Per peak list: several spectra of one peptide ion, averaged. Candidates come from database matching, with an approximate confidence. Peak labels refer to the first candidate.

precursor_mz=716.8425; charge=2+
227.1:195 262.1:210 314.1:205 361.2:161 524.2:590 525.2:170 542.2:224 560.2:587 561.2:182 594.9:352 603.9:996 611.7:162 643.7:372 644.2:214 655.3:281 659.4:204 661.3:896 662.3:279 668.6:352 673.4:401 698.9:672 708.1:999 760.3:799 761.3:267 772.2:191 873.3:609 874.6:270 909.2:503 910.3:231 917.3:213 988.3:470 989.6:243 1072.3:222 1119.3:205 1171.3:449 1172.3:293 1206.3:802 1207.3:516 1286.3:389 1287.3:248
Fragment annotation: {"p-H2O 2+": 708.1, "y(10) 2+": 603.9, "y(5)": 661.3, "y(10)": 1206.3, "y(6)": 760.3, "y(7)": 873.3, "y(4)": 524.2, "b(5) or y(9) 2+": 560.2, "y(10) 13C": 1207.3, "b(8)": 909.2, "y(8)": 988.3, "b(10)": 1171.3, "b(11)": 1286.3, "b(11) 2+": 643.7, "y(11) 2+": 668.6, "b(10) 13C": 1172.3, "b(6)-H2O": 655.3, "y(5) 13C": 662.3, "y(6) 13C": 761.3, "b(11) 13C": 1287.3, "b(8) 13C": 910.3, "b(5)-H2O": 542.2, "b(9)": 1072.3, "y(2)": 262.1, "b(3)": 314.1, "y(9)": 1119.3, "y(11)-H2O 2+": 659.4, "b(2)": 227.1, "b(7)": 772.2, "y(4) 13C": 525.2, "y(3)": 361.2}
Sequence: PESMDIVHYVDK, 99%
Molecular formula: C63H97N15O21S
Monoisotopic mass: 1431.6704 Da
Intensity explained: 83%
Bonds covered: 11 of 11
Protein match: Glutaredoxin 2 (grxB, P0AC59)
Species: Escherichia coli
Residues whose order the peaks leave open: none

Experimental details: The sample is from Escherichia coli. Note that fragmentation was by CID. Fragments were measured at unit resolution, so match them within 0.5 m/z.